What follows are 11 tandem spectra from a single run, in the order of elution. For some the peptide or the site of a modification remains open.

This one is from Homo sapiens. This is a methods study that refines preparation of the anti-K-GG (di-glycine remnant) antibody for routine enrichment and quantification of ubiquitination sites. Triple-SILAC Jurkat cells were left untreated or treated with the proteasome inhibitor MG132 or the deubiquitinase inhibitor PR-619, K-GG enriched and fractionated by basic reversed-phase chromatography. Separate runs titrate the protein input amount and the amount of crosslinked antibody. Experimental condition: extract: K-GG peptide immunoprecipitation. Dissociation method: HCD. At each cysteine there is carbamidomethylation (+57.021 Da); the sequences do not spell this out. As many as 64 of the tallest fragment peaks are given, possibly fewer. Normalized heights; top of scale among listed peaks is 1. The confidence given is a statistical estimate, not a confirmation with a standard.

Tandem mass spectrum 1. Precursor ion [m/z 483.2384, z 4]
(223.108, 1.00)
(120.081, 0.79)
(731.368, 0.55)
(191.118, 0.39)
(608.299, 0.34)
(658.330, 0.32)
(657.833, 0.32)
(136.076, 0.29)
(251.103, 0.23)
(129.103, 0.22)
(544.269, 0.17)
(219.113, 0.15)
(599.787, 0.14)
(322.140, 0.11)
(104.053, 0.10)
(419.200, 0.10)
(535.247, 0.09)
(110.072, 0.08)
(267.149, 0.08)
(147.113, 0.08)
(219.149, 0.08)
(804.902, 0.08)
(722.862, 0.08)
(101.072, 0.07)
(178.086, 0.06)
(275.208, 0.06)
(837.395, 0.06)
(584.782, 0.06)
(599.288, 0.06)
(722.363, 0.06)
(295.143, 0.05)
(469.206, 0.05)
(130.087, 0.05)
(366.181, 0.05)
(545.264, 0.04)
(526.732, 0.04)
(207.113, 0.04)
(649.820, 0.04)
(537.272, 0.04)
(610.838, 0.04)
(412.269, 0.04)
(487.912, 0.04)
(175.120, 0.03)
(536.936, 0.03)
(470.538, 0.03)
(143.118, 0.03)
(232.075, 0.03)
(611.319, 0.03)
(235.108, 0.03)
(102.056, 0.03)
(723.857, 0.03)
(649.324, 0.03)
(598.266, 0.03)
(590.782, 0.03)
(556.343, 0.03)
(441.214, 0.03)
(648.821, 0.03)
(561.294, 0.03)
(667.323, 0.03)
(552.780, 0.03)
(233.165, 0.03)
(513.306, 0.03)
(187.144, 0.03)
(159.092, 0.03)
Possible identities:
1) SYAFFVQTCREEHKK (near certain)
Precursor error: +2.2 ppm
Cleavages seen: 9 of 14
Annotation:
* 101.072 = Q immonium
* 102.056 = E immonium
* 110.072 = H immonium
* 120.081 = F immonium
* 129.103 = y1-H2O
* 130.087 = y1-NH3
* 136.076 = Y immonium
* 147.113 = y1
* 191.118 = int(AF-CO)
* 207.113 = int(YA-CO)
* 219.113 = int(AF)
* 223.108 = a2
* 235.108 = int(YA)
* 251.103 = b2
* 267.149 = int(FF-CO)
* 275.208 = y2
* 295.143 = int(FF)
* 322.140 = b3
* 366.181 = int(AFF)
* 412.269 = y3
* 441.214 = a4
* 469.206 = b4
* 487.912 = y11^3
* 536.936 = y12^3
* 537.272 = y12^3 iso1
* 544.269 = y8^2
* 598.266 = b5-H2O
* 599.288 = y9-H2O^2
* 599.787 = y9-NH3^2
* 608.299 = y9^2
* 649.324 = y10-NH3^2
* 649.820 = y10-NH3^2 iso1
* 657.833 = y10^2
* 658.330 = y10^2 iso1
* 722.363 = y11-H2O^2
* 722.862 = y11-H2O^2 iso1
* 731.368 = y11^2
* 804.902 = y12^2

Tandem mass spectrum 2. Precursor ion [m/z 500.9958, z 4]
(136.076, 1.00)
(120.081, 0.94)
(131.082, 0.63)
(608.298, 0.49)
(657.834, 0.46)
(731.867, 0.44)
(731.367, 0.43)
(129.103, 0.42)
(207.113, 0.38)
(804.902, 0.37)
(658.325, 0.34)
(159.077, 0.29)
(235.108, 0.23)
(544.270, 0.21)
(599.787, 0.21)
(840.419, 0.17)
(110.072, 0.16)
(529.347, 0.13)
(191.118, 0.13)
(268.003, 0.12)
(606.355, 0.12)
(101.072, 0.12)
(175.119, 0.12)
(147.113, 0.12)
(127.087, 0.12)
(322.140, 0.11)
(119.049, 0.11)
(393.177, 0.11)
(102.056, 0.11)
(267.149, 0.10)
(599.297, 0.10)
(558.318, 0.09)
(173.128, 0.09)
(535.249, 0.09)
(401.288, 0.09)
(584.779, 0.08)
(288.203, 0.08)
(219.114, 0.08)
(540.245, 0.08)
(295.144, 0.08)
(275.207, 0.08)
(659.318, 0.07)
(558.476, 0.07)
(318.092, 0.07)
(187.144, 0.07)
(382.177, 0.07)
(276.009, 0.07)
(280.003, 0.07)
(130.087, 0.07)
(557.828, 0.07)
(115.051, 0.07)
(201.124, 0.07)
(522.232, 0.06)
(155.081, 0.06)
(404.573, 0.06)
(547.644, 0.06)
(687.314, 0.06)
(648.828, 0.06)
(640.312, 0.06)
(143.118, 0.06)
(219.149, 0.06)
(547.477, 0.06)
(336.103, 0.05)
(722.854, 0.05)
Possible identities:
1) SAYAFFVQTCREEHKK (near certain)
Precursor error: -1.7 ppm
Cleavages seen: 9 of 15
Source protein: High mobility group protein B3 (HMGB3, O15347)
Residues: 14-29
Annotation:
* 101.072 = Q immonium
* 102.056 = E immonium
* 110.072 = H immonium
* 120.081 = F immonium
* 129.103 = y1-H2O
* 130.087 = y1-NH3
* 131.082 = a2
* 136.076 = Y immonium
* 147.113 = y1
* 159.077 = b2
* 191.118 = int(AF-CO)
* 207.113 = int(AY-CO)
* 219.114 = int(AF)
* 235.108 = int(AY)
* 267.149 = int(FF-CO)
* 275.207 = y2
* 295.144 = int(FF)
* 322.140 = b3
* 382.177 = int(YAF)
* 393.177 = b4
* 522.232 = b5-H2O
* 540.245 = b5
* 544.270 = y8^2
* 599.297 = y9-H2O^2
* 599.787 = y9-NH3^2
* 608.298 = y9^2
* 648.828 = y10-H2O^2
* 657.834 = y10^2
* 659.318 = a6
* 687.314 = b6
* 722.854 = y11-NH3^2
* 731.367 = y11^2
* 731.867 = y11^2 iso1
* 804.902 = y12^2
* 840.419 = y13^2

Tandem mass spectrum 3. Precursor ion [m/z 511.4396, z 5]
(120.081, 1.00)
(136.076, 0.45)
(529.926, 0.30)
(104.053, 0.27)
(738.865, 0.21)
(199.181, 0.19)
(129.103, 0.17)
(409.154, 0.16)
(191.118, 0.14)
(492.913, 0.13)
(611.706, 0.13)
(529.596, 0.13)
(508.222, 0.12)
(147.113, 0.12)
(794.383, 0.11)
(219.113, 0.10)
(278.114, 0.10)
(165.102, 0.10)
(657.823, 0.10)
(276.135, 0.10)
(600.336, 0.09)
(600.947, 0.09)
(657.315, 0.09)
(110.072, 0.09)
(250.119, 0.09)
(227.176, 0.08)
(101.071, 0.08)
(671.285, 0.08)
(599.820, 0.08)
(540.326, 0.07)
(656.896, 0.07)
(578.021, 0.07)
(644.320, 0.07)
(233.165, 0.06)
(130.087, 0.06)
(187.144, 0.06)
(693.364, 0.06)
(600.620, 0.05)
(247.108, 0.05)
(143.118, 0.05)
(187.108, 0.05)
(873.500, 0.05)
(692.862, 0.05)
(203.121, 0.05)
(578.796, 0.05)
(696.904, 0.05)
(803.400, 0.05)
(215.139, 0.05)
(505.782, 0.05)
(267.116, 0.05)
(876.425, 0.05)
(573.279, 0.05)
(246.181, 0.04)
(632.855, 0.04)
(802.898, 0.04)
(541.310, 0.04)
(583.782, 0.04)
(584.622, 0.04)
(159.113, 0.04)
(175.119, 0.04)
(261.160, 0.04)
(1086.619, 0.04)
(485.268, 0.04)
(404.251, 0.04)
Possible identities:
1) NYMVYMFQYDSTHGKFHGTVK (near certain)
Precursor error: -0.0 ppm
Cleavages seen: 14 of 20
Source protein: Glyceraldehyde-3-phosphate dehydrogenase (GAPDH, P04406)
Residues: 41-61
Annotation:
* 101.071 = Q immonium
* 104.053 = M immonium
* 110.072 = H immonium
* 120.081 = F immonium
* 129.103 = y1-H2O
* 130.087 = y1-NH3
* 136.076 = Y immonium
* 147.113 = y1
* 246.181 = y2
* 250.119 = a2
* 276.135 = int(FQ)
* 278.114 = b2
* 404.251 = y4
* 409.154 = b3
* 492.913 = y13^3
* 505.782 = y9^2
* 508.222 = b4
* 541.310 = y5
* 584.622 = y15^3
* 599.820 = y11^2
* 671.285 = b5
* 738.865 = y13^2
* 794.383 = y14-NH3^2
* 802.898 = y14^2
* 803.400 = y14^2 iso1
* 873.500 = y8
* 876.425 = y15^2

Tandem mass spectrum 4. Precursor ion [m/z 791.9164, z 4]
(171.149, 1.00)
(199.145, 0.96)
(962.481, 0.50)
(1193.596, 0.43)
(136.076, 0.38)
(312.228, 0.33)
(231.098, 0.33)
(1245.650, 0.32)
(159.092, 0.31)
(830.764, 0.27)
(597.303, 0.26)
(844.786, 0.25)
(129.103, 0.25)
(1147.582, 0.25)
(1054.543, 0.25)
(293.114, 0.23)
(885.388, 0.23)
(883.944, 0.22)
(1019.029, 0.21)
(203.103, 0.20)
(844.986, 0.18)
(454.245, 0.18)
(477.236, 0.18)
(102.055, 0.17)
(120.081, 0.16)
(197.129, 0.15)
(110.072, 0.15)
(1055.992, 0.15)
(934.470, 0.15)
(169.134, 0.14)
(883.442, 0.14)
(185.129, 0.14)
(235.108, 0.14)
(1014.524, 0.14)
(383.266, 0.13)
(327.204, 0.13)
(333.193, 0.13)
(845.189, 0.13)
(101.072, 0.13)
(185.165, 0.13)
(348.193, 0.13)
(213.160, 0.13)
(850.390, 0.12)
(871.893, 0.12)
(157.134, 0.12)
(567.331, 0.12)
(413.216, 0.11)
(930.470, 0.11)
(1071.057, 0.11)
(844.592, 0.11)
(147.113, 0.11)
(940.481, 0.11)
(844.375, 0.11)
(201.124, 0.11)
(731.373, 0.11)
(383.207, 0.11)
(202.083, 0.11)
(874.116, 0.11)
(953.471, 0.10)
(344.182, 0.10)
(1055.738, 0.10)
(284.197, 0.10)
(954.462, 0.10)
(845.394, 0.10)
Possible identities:
1) VVLAYEPVWAIGTGKTATPQQAQ[+0.9840]EVHEKL (toss-up)
2) VVLAYEPVWAIGTGKTATPQQ[+0.9840]AQEVHEKL (long shot)
3) VVLAYEPVWAIGTGKTATPQ[+0.9840]QAQEVHEKL (long shot)
Source protein: Triosephosphate isomerase (TPI1, P60174)
Residues: 161-189
Annotation (first sequence):
* 101.072 = Q immonium
* 102.055 = E immonium
* 110.072 = H immonium
* 136.076 = Y immonium
* 157.134 = int(LA-CO)
* 159.092 = W immonium
* 169.134 = int(PV-CO)
* 171.149 = a2
* 185.129 = int(LA)
* 185.165 = int(VL-CO)
* 197.129 = int(PV)
* 199.145 = b2
* 213.160 = int(VL)
* 235.108 = int(AY)
* 284.197 = int(VLA)
* 293.114 = int(YE)
* 312.228 = b3
* 383.207 = int(PVW)
* 383.266 = b4
* 454.245 = int(PVWA)
* 597.303 = y10-NH3^2
* 731.373 = y13-H2O^2
* 830.764 = y23^3
* 883.442 = y7
* 953.471 = y18-H2O^2
* 962.481 = y18^2
* 1019.029 = y19^2
* 1054.543 = y20^2
* 1147.582 = y21^2
* 1193.596 = y10-NH3
* 1245.650 = y23^2

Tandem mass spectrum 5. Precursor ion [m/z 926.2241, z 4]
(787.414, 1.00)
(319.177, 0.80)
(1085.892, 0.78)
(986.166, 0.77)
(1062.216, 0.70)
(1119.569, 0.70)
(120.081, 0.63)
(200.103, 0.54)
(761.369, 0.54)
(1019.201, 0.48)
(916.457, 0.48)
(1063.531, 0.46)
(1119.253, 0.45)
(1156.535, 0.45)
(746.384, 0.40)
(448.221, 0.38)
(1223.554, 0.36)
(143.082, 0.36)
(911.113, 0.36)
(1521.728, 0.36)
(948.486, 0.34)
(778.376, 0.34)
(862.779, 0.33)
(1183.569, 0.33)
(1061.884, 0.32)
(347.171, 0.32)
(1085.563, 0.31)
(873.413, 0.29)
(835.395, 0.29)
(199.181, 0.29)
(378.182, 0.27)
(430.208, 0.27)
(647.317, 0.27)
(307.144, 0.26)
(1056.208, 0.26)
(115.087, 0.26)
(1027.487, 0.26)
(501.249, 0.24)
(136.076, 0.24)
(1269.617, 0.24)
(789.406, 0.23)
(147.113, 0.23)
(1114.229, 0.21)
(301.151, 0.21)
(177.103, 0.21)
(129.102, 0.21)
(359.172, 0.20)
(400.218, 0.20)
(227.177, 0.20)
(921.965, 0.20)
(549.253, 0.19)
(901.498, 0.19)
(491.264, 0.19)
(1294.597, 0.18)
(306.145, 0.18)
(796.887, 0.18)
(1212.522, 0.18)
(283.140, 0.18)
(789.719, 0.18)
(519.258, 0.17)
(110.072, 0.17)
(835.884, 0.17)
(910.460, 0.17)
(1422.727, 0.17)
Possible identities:
1) AAGFTAQVIILNHPGQISAGYAPVLDCHTAHIACK (near certain)
Precursor error: +1.8 ppm
Cleavages seen: 17 of 34
Source protein: Elongation factor 1-alpha 1 (EEF1A1, P68104)
Residues: 337-371
Annotation:
* 110.072 = H immonium
* 115.087 = a2
* 120.081 = F immonium
* 129.102 = y1-H2O
* 136.076 = Y immonium
* 143.082 = b2
* 147.113 = y1
* 199.181 = int(II-CO)
* 200.103 = b3
* 227.177 = int(II)
* 283.140 = int(PGQ)
* 301.151 = int(TAQ)
* 306.145 = int(GFT)
* 307.144 = y2
* 319.177 = a4
* 347.171 = b4
* 378.182 = y3
* 400.218 = int(TAQV)
* 430.208 = b5-H2O
* 448.221 = b5
* 491.264 = y4
* 501.249 = b6-H2O
* 519.258 = b6
* 549.253 = y9^2
* 647.317 = b7
* 746.384 = b8
* 761.369 = y13^2
* 796.887 = y14^2
* 921.965 = parent-NH3^4
* 948.486 = y26^3
* 986.166 = y27^3
* 1019.201 = y28^3
* 1061.884 = y29^3
* 1062.216 = y29^3 iso1
* 1085.563 = y30^3
* 1085.892 = y30^3 iso1
* 1119.253 = y31^3
* 1183.569 = y22^2
* 1212.522 = y10
* 1521.728 = y13

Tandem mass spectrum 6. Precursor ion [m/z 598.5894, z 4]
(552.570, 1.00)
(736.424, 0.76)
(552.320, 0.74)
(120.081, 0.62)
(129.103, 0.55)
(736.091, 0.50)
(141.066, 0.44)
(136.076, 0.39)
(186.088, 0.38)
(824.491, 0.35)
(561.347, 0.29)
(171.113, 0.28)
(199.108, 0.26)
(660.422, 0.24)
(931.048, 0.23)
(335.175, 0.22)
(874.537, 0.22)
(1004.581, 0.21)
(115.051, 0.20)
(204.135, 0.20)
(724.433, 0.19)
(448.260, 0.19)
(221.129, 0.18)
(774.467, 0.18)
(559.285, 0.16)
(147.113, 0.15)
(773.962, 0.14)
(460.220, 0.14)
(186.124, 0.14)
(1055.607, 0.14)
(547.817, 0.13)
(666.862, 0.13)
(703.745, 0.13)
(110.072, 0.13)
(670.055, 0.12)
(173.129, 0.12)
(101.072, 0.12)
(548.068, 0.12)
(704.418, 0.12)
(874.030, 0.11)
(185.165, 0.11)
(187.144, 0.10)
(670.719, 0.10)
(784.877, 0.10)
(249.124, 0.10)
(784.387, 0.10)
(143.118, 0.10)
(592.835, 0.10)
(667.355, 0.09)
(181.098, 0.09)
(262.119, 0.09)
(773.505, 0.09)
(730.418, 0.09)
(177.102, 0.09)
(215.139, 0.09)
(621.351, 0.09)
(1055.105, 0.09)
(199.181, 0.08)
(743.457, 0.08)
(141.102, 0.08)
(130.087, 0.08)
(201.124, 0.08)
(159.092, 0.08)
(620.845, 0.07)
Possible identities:
1) GGAPTFNVTVTKTDKTLVLLMGK (near certain)
Precursor error: +1.7 ppm
Cleavages seen: 16 of 22
Source protein: Profilin-1 (PFN1, P07737)
Residues: 94-116
Annotation:
* 115.051 = b2
* 120.081 = F immonium
* 129.103 = y1-H2O
* 130.087 = y1-NH3
* 147.113 = y1
* 186.088 = b3
* 186.124 = y2-H2O
* 204.135 = y2
* 335.175 = y3
* 448.260 = y4
* 460.220 = int(PTFN)
* 552.320 = y20^4
* 552.570 = y20^4 iso1
* 559.285 = int(PTFNV)
* 561.347 = y5
* 670.055 = y18^3
* 703.745 = y19^3
* 724.433 = y13^2
* 736.091 = y20^3
* 736.424 = y20^3 iso1
* 773.505 = y7
* 773.962 = y14^2
* 774.467 = y14^2 iso1
* 824.491 = y15^2
* 874.030 = y16^2
* 874.537 = y8
* 931.048 = y17^2
* 1004.581 = y18^2
* 1055.105 = y19^2
* 1055.607 = y19^2 iso1

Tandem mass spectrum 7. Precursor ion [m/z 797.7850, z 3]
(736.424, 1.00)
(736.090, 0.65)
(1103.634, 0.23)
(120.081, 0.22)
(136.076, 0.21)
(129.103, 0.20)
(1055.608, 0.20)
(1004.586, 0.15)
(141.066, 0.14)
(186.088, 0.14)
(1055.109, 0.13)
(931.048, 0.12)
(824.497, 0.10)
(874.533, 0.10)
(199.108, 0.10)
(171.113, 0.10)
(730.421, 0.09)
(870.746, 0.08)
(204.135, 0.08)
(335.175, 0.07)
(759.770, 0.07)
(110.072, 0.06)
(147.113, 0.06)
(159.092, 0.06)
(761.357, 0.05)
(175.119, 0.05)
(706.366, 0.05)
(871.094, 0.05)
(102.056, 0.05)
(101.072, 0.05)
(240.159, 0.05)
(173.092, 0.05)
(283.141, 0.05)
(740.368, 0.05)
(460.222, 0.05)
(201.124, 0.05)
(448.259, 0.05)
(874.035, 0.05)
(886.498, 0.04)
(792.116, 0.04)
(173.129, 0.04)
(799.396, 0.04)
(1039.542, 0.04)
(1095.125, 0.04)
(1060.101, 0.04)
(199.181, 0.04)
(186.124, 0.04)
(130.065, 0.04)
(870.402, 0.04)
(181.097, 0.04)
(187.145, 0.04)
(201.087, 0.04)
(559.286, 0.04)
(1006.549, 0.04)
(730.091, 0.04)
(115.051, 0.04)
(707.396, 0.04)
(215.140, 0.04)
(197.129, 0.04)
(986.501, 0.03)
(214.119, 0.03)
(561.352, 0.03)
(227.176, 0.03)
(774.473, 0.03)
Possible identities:
1) GGAPTFNVTVTKTDKTLVLLMGK (near certain)
Precursor error: +3.7 ppm
Cleavages seen: 13 of 22
Source protein: Profilin-1 (PFN1, P07737)
Residues: 94-116
Annotation:
* 115.051 = b2
* 120.081 = F immonium
* 129.103 = y1-H2O
* 147.113 = y1
* 186.088 = b3
* 186.124 = y2-H2O
* 204.135 = y2
* 283.141 = b4
* 335.175 = y3
* 448.259 = y4
* 460.222 = int(PTFN)
* 559.286 = int(PTFNV)
* 561.352 = y5
* 736.090 = y20^3
* 736.424 = y20^3 iso1
* 759.770 = y21^3
* 792.116 = parent-NH3^3
* 824.497 = y15^2
* 874.035 = y16^2
* 874.533 = y8
* 931.048 = y17^2
* 1004.586 = y18^2
* 1055.109 = y19^2
* 1055.608 = y19^2 iso1
* 1095.125 = y20-NH3^2
* 1103.634 = y20^2

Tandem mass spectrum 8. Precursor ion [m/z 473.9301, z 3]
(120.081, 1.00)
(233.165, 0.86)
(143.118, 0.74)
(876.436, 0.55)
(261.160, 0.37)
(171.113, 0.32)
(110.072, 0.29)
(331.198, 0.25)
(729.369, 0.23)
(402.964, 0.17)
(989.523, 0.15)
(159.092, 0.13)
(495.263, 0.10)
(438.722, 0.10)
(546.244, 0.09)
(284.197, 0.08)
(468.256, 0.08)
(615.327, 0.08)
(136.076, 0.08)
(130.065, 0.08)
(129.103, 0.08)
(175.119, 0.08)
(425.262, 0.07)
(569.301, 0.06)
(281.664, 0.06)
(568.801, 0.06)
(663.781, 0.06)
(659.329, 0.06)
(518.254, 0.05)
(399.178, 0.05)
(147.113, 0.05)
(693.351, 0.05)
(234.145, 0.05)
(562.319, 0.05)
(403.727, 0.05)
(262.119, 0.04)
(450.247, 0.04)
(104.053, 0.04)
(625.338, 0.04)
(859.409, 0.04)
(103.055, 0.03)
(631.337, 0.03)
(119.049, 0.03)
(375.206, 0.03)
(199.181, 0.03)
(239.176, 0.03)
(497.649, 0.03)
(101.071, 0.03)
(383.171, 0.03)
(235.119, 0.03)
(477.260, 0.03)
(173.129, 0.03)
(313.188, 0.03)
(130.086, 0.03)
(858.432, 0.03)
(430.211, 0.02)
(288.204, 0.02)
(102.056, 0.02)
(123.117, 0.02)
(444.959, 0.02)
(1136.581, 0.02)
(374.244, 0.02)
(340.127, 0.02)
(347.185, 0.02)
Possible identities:
1) GLLFIFNFHPSK (near certain)
Precursor error: -1.8 ppm
Cleavages seen: 10 of 11
Source protein: 1,4-alpha-glucan-branching enzyme (GBE1, Q04446)
Residues: 620-631
Annotation:
* 110.072 = H immonium
* 120.081 = F immonium
* 129.103 = y1-H2O
* 130.086 = y1-NH3
* 143.118 = a2
* 147.113 = y1
* 171.113 = b2
* 233.165 = int(LF-CO)
* 234.145 = y2
* 235.119 = int(HP)
* 261.160 = int(LF)
* 262.119 = int(FN)
* 284.197 = b3
* 313.188 = y3-H2O
* 331.198 = y3
* 374.244 = int(LLF)
* 375.206 = int(IFN)
* 399.178 = int(NFH)
* 430.211 = y7-NH3^2
* 438.722 = y7^2
* 450.247 = y4-H2O
* 468.256 = y4
* 495.263 = y8^2
* 546.244 = int(FNFH)
* 568.801 = y9^2
* 569.301 = y9^2 iso1
* 615.327 = y5
* 625.338 = y10^2
* 729.369 = y6
* 858.432 = y7-H2O
* 859.409 = y7-NH3
* 876.436 = y7
* 989.523 = y8
* 1136.581 = y9

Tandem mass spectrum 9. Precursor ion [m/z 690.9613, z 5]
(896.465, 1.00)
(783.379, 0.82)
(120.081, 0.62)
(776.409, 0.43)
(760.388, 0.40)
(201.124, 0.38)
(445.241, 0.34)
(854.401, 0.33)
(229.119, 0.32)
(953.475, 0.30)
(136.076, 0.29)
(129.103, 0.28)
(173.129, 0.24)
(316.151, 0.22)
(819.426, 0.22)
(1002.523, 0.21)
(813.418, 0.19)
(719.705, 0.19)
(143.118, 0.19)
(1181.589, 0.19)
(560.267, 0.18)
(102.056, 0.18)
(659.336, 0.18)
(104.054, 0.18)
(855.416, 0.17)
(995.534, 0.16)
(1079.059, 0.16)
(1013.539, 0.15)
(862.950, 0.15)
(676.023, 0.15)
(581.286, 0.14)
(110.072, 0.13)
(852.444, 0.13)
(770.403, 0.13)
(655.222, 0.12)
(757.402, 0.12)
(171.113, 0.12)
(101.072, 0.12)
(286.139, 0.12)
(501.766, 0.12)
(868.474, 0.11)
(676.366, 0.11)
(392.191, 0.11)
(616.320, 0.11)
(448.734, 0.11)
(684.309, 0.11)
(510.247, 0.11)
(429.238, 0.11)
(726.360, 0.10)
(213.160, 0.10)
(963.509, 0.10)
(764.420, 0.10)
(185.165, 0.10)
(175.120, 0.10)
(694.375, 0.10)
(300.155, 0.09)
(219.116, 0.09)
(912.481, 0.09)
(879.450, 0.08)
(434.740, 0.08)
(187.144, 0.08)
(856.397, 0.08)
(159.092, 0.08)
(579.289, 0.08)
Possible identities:
1) VIHDNFGIVEGLMTTVHAITATQ[+0.9840]KTVDGPSGKL (very likely)
Precursor error: -4.7 ppm
Cleavages seen: 13 of 32
Source protein: Glyceraldehyde-3-phosphate dehydrogenase (GAPDH, P04406)
Residues: 163-195
Annotation:
* 102.056 = E immonium
* 104.054 = M immonium
* 110.072 = H immonium
* 120.081 = F immonium
* 143.118 = int(GI-CO)
* 171.113 = int(GI)
* 173.129 = int(TV-CO)
* 185.165 = a2
* 201.124 = int(TV)
* 213.160 = b2
* 229.119 = int(VE)
* 286.139 = int(VEG)
* 300.155 = int(EGL)
* 316.151 = int(TVD)
* 392.191 = b7^2
* 448.734 = b8^2
* 579.289 = b5
* 616.320 = y12^2
* 676.023 = y20^3
* 719.705 = y21^3
* 726.360 = b6
* 757.402 = y22^3
* 776.409 = y23^3
* 783.379 = b7
* 819.426 = y24^3
* 852.444 = y25^3
* 855.416 = b16-NH3^2
* 862.950 = y17^2
* 879.450 = b8-NH3
* 896.465 = b8
* 912.481 = y18^2
* 995.534 = b9
* 1013.539 = y20^2
* 1079.059 = y21^2
* 1181.589 = b11

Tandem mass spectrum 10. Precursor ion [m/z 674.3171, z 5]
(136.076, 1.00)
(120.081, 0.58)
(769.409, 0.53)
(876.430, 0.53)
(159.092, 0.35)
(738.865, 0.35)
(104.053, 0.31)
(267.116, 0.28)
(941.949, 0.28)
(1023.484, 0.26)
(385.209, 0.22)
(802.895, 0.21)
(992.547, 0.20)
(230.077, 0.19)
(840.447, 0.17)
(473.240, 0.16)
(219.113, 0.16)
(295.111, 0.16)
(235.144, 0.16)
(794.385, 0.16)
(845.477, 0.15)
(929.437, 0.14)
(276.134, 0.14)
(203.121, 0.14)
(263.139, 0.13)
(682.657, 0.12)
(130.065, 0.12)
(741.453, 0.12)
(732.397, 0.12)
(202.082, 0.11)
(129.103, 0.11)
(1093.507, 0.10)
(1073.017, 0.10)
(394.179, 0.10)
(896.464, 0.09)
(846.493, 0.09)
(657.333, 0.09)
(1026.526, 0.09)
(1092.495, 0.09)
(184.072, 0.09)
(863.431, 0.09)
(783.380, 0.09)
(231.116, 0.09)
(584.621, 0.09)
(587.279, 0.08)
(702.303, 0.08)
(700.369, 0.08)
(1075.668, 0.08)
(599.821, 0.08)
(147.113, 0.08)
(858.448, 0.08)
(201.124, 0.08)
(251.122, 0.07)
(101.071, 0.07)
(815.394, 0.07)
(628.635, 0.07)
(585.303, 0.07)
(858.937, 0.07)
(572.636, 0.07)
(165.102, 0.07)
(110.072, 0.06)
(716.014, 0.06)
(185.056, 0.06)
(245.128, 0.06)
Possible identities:
1) NDPFIDLNYMVYMFQYDSTHGKFHGTVK (near certain)
Precursor error: +0.4 ppm
Cleavages seen: 15 of 27
Source protein: Glyceraldehyde-3-phosphate dehydrogenase (GAPDH, P04406)
Residues: 34-61
Annotation:
* 101.071 = Q immonium
* 104.053 = M immonium
* 110.072 = H immonium
* 120.081 = F immonium
* 129.103 = y1-H2O
* 136.076 = Y immonium
* 147.113 = y1
* 201.124 = int(TV)
* 202.082 = a2
* 203.121 = int(MV-CO)
* 230.077 = b2
* 231.116 = int(MV)
* 235.144 = int(VY-CO)
* 245.128 = int(PF)
* 263.139 = int(VY)
* 267.116 = int(YM-CO)
* 276.134 = int(FQ)
* 295.111 = int(YM)
* 394.179 = int(YMV)
* 473.240 = int(DPFI)
* 584.621 = y15^3
* 587.279 = b5
* 599.821 = y11^2
* 657.333 = y12^2
* 682.657 = y17^3
* 700.369 = int(PFIDLN)
* 702.303 = b6
* 738.865 = y13^2
* 794.385 = y14-NH3^2
* 802.895 = y14^2
* 815.394 = b7
* 876.430 = y15^2
* 929.437 = b8
* 941.949 = y16^2
* 992.547 = y9-H2O
* 1023.484 = y17^2
* 1073.017 = y18^2
* 1092.495 = b9
* 1093.507 = b9 iso1

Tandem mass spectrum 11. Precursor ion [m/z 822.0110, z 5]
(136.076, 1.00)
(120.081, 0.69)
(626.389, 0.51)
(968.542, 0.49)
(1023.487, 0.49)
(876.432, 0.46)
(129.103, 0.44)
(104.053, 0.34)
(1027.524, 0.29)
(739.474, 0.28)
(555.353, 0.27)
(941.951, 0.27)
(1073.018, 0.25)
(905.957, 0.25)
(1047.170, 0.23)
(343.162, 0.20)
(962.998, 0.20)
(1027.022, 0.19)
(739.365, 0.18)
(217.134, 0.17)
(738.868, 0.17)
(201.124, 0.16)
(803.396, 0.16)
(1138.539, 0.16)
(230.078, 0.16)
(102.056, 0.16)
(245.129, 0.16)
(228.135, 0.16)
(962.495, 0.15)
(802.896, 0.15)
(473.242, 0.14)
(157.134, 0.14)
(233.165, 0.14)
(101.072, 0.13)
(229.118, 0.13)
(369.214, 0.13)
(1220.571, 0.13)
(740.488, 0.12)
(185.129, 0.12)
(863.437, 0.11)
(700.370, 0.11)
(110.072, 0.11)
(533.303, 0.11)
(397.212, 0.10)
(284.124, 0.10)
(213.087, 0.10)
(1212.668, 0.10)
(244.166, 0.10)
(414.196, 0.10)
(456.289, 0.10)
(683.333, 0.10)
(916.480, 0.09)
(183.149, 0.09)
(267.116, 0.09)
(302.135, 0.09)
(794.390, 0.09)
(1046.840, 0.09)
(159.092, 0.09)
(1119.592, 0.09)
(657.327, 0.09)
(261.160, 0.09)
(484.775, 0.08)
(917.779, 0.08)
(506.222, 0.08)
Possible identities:
1) KVDIVAINDPFIDLNYMVYMFQYDSTHGKFHGTVK (very likely)
Precursor error: +1.7 ppm
Cleavages seen: 13 of 34
Source protein: Glyceraldehyde-3-phosphate dehydrogenase (GAPDH, P04406)
Residues: 27-61
Annotation:
* 101.072 = Q immonium
* 104.053 = M immonium
* 110.072 = H immonium
* 120.081 = F immonium
* 129.103 = y1-H2O
* 136.076 = Y immonium
* 157.134 = int(AI-CO)
* 185.129 = int(AI)
* 201.124 = int(TV)
* 213.087 = int(DP)
* 217.134 = int(PF-CO)
* 228.135 = int(IN)
* 229.118 = int(DI)
* 230.078 = int(ND)
* 233.165 = int(FI-CO)
* 245.129 = int(PF)
* 261.160 = int(FI)
* 343.162 = int(IND)
* 473.242 = int(DPFI)
* 484.775 = b9^2
* 533.303 = b10^2
* 555.353 = b5
* 626.389 = b6
* 700.370 = int(PFIDLN)
* 738.868 = y13^2
* 739.365 = y13^2 iso1
* 739.474 = b7
* 794.390 = y14-NH3^2
* 802.896 = y14^2
* 803.396 = y14^2 iso1
* 876.432 = y15^2
* 941.951 = y16^2
* 968.542 = b9
* 1023.487 = y17^2
* 1046.840 = y26^3
* 1047.170 = y26^3 iso1
* 1073.018 = y18^2
* 1138.539 = y19^2
* 1212.668 = b11